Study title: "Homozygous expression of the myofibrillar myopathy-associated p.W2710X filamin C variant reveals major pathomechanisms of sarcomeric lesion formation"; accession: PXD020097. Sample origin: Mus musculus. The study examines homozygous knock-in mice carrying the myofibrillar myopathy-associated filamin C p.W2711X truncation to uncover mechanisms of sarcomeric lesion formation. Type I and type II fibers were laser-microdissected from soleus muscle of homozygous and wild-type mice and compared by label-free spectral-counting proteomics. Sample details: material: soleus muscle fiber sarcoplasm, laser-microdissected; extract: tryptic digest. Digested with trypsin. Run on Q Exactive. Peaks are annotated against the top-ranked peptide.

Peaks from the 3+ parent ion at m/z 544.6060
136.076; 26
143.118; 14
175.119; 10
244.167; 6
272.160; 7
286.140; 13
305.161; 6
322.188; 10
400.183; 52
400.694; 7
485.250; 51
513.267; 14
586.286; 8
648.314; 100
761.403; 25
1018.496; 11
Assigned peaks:
648.314	y4
400.183	b3
485.250	y3
136.076	Y immonium
761.403	y5
513.267	b4
286.140	b2
1018.496	y8
322.188	y2
175.119	y1
305.161	y2-NH3
First choice: [Carbamidomethyl]-VENLTEGAIYYFR, 0.75
Precursor neutral mass: 1630.796 Da